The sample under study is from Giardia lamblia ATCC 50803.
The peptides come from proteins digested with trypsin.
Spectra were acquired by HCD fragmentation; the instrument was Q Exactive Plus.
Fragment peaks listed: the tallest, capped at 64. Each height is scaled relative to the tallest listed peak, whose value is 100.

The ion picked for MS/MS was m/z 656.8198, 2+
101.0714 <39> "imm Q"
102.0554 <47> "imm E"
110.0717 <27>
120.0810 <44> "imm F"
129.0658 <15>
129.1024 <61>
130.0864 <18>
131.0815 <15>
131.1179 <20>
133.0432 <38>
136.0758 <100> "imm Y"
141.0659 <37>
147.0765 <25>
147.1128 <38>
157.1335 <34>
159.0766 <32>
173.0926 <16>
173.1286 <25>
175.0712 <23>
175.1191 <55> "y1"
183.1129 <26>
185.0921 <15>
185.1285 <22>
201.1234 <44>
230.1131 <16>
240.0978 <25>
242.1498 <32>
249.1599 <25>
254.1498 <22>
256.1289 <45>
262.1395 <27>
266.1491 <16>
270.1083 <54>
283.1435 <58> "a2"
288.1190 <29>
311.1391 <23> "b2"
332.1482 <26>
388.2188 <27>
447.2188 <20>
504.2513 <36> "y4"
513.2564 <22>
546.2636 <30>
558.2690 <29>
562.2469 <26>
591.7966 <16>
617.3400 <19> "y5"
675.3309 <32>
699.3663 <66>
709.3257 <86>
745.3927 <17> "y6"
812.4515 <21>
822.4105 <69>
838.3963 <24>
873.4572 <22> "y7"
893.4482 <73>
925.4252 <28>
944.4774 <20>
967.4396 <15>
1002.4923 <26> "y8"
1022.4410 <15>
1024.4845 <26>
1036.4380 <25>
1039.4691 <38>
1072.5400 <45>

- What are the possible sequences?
  YFEQQLSNQR
Est. probability: 0.99
Likely interfering peptide: SSVNSYLDANDK/2 at m/z 656.80, with y1 = 147.11 | b2 = 175.07 | y2 = 262.14 | y4 = 447.22 | y5 = 562.25 | y6 = 675.33 | y7 = 838.40 | y8 = 925.43 | y9 = 1039.47